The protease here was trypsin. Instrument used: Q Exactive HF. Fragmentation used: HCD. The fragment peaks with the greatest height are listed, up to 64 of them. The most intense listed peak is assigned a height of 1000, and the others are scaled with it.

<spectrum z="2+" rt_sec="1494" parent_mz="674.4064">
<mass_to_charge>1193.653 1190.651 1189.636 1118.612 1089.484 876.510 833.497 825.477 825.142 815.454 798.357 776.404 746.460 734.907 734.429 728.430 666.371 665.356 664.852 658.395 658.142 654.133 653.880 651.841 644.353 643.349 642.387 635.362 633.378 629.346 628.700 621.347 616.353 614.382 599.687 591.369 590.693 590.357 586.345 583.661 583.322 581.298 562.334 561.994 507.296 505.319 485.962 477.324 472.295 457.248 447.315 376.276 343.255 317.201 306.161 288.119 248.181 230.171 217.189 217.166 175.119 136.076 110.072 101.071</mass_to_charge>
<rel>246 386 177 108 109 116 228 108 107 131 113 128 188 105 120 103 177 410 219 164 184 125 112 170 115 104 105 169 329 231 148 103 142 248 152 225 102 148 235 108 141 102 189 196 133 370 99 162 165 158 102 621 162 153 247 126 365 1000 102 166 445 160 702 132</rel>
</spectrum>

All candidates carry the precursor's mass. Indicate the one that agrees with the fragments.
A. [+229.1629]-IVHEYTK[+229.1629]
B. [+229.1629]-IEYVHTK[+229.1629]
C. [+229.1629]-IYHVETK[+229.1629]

B - [+229.1629]-IEYVHTK[+229.1629]. b and y ions matched in the spectrum: 3 for A, 8 for B and 3 for C.

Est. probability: 99%
Explained peaks: 110.07 is imm(H), 136.08 is imm(Y), 230.17 is whole tag, 343.26 is b1, 376.28 is y1, 472.30 is b2, 477.32 is y2, 614.38 is y3, 635.36 is b3, 734.43 is b4, 876.51 is y5